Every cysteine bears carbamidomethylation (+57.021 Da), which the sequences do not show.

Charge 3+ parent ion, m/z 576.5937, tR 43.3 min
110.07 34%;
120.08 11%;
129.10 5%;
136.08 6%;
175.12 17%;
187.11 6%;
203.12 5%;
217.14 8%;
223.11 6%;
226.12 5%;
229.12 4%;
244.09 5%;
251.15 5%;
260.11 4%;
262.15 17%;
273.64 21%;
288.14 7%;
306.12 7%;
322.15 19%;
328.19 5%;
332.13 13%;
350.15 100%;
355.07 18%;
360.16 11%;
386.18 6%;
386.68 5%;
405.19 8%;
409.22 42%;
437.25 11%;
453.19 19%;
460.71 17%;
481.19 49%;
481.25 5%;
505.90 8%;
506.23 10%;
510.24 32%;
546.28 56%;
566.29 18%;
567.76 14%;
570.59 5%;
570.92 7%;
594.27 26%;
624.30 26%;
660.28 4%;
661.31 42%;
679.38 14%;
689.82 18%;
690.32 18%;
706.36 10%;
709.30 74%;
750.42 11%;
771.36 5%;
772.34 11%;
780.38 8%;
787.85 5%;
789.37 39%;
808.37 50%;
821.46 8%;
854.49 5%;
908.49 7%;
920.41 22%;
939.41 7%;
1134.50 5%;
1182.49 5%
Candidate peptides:
#1 [Gln->pyro-Glu]-QTHMLDVMQDHFSR [99%]
Monoisotopic mass: 1726.7556 Da; Mass error: +2.1 ppm; Intensity explained: 83%; Organism: Homo sapiens; Observed mass: 1726.759 Da
Assigned peaks: 110.07 = Imm-H | 120.08 = Imm-F | 175.12 = y1 | 229.12 = int(LD) | 244.09 = int(QD) | 260.11 = int(MQ) | 262.15 = y2 | 273.64 = y4++ | 322.15 = a3 | 328.19 = int(LDV) | 332.13 = b3-H2O | 350.15 = b3 | 360.16 = int(MLD) | 386.18 = y6-H2O++ | 386.68 = y6-NH3++ | 409.22 = y3 | 453.19 = a4 | 460.71 = y7++ | 481.19 = b4 | 505.90 = y12+++ | 506.23 = y12+++ isotope | 510.24 = y8++ | 546.28 = y4 | 567.76 = y9++ | 570.59 = precursor-H2O+++ | 570.92 = precursor-NH3+++ | 594.27 = b5 | 624.30 = y10++ | 660.28 = b11++ | 661.31 = y5 | 689.82 = y11++ | 690.32 = y11++ isotope | 709.30 = b6 | 771.36 = y6-H2O | 772.34 = y6-NH3 | 780.38 = a7 | 789.37 = y6 | 808.37 = b7 | 920.41 = y7 | 939.41 = b8 | 1134.50 = y9 | 1182.49 = b10

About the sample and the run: The sample under study is from Homo sapiens. Ions fragmented via HCD.